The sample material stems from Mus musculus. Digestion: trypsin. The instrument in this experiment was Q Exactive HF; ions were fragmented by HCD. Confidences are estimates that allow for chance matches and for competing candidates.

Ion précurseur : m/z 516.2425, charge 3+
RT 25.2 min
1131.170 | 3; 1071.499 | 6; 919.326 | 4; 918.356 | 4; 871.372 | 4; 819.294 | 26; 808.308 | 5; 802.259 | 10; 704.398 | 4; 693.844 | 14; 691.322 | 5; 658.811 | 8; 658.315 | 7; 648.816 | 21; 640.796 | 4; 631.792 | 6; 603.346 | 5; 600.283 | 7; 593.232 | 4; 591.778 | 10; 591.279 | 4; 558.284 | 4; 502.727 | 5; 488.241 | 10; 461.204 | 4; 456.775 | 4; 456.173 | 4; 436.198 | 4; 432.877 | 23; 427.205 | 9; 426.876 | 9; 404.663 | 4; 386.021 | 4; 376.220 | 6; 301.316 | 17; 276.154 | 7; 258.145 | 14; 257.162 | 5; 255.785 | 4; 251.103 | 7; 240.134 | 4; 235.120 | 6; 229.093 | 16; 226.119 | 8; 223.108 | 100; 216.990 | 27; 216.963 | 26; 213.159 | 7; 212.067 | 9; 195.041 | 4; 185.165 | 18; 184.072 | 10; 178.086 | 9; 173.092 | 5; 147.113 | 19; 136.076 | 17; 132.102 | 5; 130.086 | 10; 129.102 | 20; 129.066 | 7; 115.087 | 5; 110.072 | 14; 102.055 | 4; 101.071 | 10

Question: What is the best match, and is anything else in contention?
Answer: SYPQDDHTNLTQK
Confidence: 0.99

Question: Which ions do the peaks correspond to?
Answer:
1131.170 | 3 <?>; 1071.499 | 6 <y9>; 919.326 | 4 <?>; 918.356 | 4 <?>; 871.372 | 4 <?>; 819.294 | 26 <?>; 808.308 | 5 <?>; 802.259 | 10 <?>; 704.398 | 4 <y6>; 693.844 | 14 <?>; 691.322 | 5 <?>; 658.811 | 8 <?>; 658.315 | 7 <?>; 648.816 | 21 <y11²⁺>; 640.796 | 4 <?>; 631.792 | 6 <?>; 603.346 | 5 <y5>; 600.283 | 7 <y10²⁺>; 593.232 | 4 <internal-PQDDH>; 591.778 | 10 <y10-NH3²⁺>; 591.279 | 4 <y10-H2O²⁺>; 558.284 | 4 <?>; 502.727 | 5 <?>; 488.241 | 10 <?>; 461.204 | 4 <?>; 456.775 | 4 <?>; 456.173 | 4 <internal-PQDD>; 436.198 | 4 <?>; 432.877 | 23 <y11³⁺>; 427.205 | 9 <?>; 426.876 | 9 <?>; 404.663 | 4 <?>; 386.021 | 4 <?>; 376.220 | 6 <y3>; 301.316 | 17 <?>; 276.154 | 7 <?>; 258.145 | 14 <y2-NH3>; 257.162 | 5 <y2-H2O>; 255.785 | 4 <?>; 251.103 | 7 <b2>; 240.134 | 4 <?>; 235.120 | 6 <?>; 229.093 | 16 <?>; 226.119 | 8 <?>; 223.108 | 100 <a2>; 216.990 | 27 <?>; 216.963 | 26 <?>; 213.159 | 7 <?>; 212.067 | 9 <?>; 195.041 | 4 <?>; 185.165 | 18 <?>; 184.072 | 10 <?>; 178.086 | 9 <?>; 173.092 | 5 <?>; 147.113 | 19 <y1>; 136.076 | 17 <immonium Y>; 132.102 | 5 <?>; 130.086 | 10 <y1-NH3>; 129.102 | 20 <y1-H2O>; 129.066 | 7 <?>; 115.087 | 5 <?>; 110.072 | 14 <immonium H>; 102.055 | 4 <?>; 101.071 | 10 <immonium Q>